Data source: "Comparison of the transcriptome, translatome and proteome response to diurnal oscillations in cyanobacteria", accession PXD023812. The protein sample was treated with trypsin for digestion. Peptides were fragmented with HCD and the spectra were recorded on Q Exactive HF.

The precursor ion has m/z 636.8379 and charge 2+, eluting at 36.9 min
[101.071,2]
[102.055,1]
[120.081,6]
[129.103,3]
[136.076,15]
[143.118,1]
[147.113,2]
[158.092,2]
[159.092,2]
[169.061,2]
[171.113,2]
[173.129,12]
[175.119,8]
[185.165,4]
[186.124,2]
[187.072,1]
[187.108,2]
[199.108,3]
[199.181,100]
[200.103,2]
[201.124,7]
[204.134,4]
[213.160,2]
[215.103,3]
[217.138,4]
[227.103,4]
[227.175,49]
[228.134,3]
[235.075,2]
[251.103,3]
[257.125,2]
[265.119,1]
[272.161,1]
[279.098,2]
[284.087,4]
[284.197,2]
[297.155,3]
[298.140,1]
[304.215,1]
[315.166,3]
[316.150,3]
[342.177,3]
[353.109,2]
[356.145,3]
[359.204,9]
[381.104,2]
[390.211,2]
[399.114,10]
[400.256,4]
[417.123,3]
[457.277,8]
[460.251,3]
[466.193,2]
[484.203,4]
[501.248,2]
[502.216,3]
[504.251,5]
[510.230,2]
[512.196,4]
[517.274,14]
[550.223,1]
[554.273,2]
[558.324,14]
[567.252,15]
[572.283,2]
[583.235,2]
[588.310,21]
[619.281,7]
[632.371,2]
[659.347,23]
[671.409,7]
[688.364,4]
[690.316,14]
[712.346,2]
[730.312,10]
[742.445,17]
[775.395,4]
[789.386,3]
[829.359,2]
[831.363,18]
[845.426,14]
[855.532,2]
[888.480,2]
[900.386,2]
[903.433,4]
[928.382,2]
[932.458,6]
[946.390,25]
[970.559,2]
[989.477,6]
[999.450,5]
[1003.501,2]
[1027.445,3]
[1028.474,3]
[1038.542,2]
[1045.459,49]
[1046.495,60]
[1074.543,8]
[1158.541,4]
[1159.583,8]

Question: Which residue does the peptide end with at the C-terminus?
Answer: The residue is arginine (R).

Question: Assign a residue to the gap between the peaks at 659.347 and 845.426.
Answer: Subtraction gives 186.079, which matches the residue mass of tryptophan (W) (186.079).

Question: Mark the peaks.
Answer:
* 175.12 = y1
* 359.20 = y3
* 460.25 = y4
* 517.27 = y5
* 588.31 = y6
* 659.35 = y7
* 845.43 = y8
* 932.46 = y9
* 989.48 = y10
* 1046.50 = y11
* 1159.58 = y12
* 227.18 = b2
* 284.20 = b3
* 158.09 = y1-17
* 342.18 = y3-17
* 199.18 = a2
* 143.12 = internal LG-28
* 171.11 = internal LG
* 199.11 = internal TP
* 200.10 = internal AAG
* 228.13 = internal LGG
* 315.17 = internal LGGS
* 159.09 = imm(W)

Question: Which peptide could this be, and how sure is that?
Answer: {"ILGGSWAAGTPSR": "confident, 99%"}
Likely also present: MIQQQTYLNVADNSGAR [z=3] - y4 390.21, b4 501.25, y5 504.25, y6 619.28, y7 690.32, y8 789.39, y9 903.43